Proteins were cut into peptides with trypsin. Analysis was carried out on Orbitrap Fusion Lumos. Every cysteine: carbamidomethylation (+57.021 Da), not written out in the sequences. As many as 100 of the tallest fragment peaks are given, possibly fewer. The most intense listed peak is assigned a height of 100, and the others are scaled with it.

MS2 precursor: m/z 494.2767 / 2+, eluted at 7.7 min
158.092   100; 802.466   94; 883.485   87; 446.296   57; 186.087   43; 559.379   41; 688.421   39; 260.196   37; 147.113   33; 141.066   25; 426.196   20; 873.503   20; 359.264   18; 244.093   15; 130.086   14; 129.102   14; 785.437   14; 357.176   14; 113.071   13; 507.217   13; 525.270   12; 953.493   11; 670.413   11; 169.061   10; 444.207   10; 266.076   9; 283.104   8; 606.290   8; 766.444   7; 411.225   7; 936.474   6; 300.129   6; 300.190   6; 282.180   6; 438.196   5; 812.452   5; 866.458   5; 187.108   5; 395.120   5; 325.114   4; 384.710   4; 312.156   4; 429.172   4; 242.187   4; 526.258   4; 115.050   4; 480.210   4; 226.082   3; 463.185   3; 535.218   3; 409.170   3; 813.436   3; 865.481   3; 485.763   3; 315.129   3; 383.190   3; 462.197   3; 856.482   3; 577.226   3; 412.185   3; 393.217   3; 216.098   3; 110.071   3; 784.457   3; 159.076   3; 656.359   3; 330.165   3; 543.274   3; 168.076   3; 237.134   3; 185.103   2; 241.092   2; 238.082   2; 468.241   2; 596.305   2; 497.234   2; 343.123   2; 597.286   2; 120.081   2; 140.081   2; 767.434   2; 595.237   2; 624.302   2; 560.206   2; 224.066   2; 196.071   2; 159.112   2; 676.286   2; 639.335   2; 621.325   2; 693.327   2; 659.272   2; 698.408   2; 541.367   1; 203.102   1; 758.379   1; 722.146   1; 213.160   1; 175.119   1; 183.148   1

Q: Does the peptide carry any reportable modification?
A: No.

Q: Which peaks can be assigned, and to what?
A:
147.113 y1
260.196 y2
359.264 y3
446.296 y4
559.379 y5
688.421 y6
802.466 y7
873.503 y8
186.087 b2
300.129 b3
429.172 b4
129.102 y1-H2O
130.086 y1-NH3
242.187 y2-H2O
541.367 y5-H2O
670.413 y6-H2O
784.457 y7-H2O
785.437 y7-NH3
856.482 y8-NH3
168.076 b2-H2O
169.061 b2-NH3
283.104 b3-NH3
158.092 a2
485.763 parent-NH3²⁺
159.112 int(SV-CO)
187.108 int(SV)
213.160 int(VL)
216.098 int(NE-CO)
226.082 int(NE-H2O)
244.093 int(NE)
282.180 int(LSV-H2O)
300.190 int(LSV)
312.156 int(ELS-H2O)
315.129 int(ANE)
330.165 int(ELS)
357.176 int(NEL)
444.207 int(NELS)

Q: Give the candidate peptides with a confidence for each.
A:
* NANELSVLK [0.99]

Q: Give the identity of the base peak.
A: m/z 158.092: a2, the first 2 residues (NA), charge 1+, minus CO.